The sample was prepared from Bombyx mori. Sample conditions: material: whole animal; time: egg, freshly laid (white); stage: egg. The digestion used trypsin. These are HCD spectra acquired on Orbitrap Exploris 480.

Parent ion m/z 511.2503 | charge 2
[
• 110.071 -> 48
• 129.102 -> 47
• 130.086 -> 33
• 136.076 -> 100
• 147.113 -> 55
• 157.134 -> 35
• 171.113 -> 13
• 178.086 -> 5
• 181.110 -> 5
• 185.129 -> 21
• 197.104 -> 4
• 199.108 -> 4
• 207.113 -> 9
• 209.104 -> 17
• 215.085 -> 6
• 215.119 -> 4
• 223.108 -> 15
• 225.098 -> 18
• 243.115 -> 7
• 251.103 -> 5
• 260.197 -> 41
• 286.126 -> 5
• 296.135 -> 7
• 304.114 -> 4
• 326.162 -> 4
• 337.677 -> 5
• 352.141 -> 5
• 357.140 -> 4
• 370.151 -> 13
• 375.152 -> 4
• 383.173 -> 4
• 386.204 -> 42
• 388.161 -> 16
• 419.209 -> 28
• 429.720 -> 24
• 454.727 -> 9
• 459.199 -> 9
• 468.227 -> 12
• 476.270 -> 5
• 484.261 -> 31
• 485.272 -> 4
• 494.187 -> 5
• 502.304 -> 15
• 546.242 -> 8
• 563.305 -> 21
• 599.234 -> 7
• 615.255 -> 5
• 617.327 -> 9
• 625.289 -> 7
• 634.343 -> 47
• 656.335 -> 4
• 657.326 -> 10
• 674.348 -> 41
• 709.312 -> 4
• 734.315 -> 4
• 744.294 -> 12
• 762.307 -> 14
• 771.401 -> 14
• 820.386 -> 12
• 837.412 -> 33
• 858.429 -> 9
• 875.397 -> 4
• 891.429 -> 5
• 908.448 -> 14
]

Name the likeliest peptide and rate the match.
YSHASSELK (confident, 99%)

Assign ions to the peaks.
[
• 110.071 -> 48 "imm H"
• 129.102 -> 47 "y1-H2O"
• 130.086 -> 33 "y1-NH3"
• 136.076 -> 100 "imm Y"
• 147.113 -> 55 "y1"
• 157.134 -> 35 "unknown"
• 171.113 -> 13 "unknown"
• 178.086 -> 5 "unknown"
• 181.110 -> 5 "int. HA-CO"
• 185.129 -> 21 "unknown"
• 197.104 -> 4 "int. SH-CO"
• 199.108 -> 4 "unknown"
• 207.113 -> 9 "unknown"
• 209.104 -> 17 "int. HA"
• 215.085 -> 6 "unknown"
• 215.119 -> 4 "unknown"
• 223.108 -> 15 "a2"
• 225.098 -> 18 "int. SH"
• 243.115 -> 7 "unknown"
• 251.103 -> 5 "b2"
• 260.197 -> 41 "y2"
• 286.126 -> 5 "unknown"
• 296.135 -> 7 "int. SHA"
• 304.114 -> 4 "int. SSE"
• 326.162 -> 4 "unknown"
• 337.677 -> 5 "unknown"
• 352.141 -> 5 "unknown"
• 357.140 -> 4 "unknown"
• 370.151 -> 13 "b3-H2O"
• 375.152 -> 4 "int. ASSE"
• 383.173 -> 4 "unknown"
• 386.204 -> 42 "y7²⁺"
• 388.161 -> 16 "b3"
• 419.209 -> 28 "unknown"
• 429.720 -> 24 "y8²⁺"
• 454.727 -> 9 "unknown"
• 459.199 -> 9 "b4"
• 468.227 -> 12 "unknown"
• 476.270 -> 5 "y4"
• 484.261 -> 31 "unknown"
• 485.272 -> 4 "unknown"
• 494.187 -> 5 "unknown"
• 502.304 -> 15 "unknown"
• 546.242 -> 8 "unknown"
• 563.305 -> 21 "y5"
• 599.234 -> 7 "unknown"
• 615.255 -> 5 "b6-H2O"
• 617.327 -> 9 "unknown"
• 625.289 -> 7 "unknown"
• 634.343 -> 47 "y6"
• 656.335 -> 4 "unknown"
• 657.326 -> 10 "unknown"
• 674.348 -> 41 "unknown"
• 709.312 -> 4 "unknown"
• 734.315 -> 4 "a7"
• 744.294 -> 12 "b7-H2O"
• 762.307 -> 14 "b7"
• 771.401 -> 14 "y7"
• 820.386 -> 12 "unknown"
• 837.412 -> 33 "unknown"
• 858.429 -> 9 "y8"
• 875.397 -> 4 "b8"
• 891.429 -> 5 "unknown"
• 908.448 -> 14 "unknown"
]

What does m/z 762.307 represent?
The annotation at m/z 762.307 is b7, which stands for the first 7 residues (YSHASSE), charge 1+.

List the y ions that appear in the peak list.
y1, y2, y4, y5, y6, y7 and y8.

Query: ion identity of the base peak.
m/z 136.076 = imm Y; the immonium ion of tyrosine.

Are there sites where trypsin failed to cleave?
None.